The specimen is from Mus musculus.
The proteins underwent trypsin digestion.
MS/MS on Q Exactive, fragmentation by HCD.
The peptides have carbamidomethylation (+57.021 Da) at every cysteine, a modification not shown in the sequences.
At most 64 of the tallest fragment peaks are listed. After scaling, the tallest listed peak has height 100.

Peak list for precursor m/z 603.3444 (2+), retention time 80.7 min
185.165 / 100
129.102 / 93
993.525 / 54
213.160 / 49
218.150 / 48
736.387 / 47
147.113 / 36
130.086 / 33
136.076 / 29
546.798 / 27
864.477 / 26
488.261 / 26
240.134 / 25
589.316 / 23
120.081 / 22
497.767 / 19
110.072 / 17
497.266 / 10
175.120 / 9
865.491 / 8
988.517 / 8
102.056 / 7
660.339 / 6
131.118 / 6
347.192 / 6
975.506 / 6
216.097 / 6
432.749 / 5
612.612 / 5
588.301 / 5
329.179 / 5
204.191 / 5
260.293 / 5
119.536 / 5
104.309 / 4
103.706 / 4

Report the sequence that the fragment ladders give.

Converting the precursor at m/z 603.3444 (2+) to neutral mass gives 1204.674 Da.

y ladder from the C-terminus, baseline water + proton = 19.018:
y1 147.113: +128.095 = K
y2 218.150: +71.037 = A
y3 347.192: +129.042 = E
y5 589.316: +242.124 = possibly E + L/I, or K + N (order not shown)
y6 736.387: +147.071 = F
y7 864.477: +128.090 = K
y8 993.525: +129.048 = E
End of the y ladder to MH+: 212.16 = possibly L/I + V (order not shown)

These steps get as far as [212.16 Da]EKF[242.124 Da]EAK, leaving the gaps open.

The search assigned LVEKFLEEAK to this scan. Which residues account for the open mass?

LV accounts for the 212.16 gap (calc. 212.152).
LE accounts for the 242.124 gap (calc. 242.127).
Peptide mass: 1204.670 Da (calculated).

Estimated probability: 99%
What each peak is: [(185.165, "a2"), (129.102, "y1-H2O"), (993.525, "y8"), (213.160, "b2"), (218.150, "y2"), (736.387, "y6"), (147.113, "y1"), (130.086, "y1-NH3"), (546.798, "y9²⁺"), (864.477, "y7"), (488.261, "y8-H2O²⁺"), (589.316, "y5"), (120.081, "Imm-F"), (497.266, "y8²⁺"), (102.056, "Imm-E"), (347.192, "y3"), (975.506, "y8-H2O"), (432.749, "y7²⁺"), (329.179, "y3-H2O")]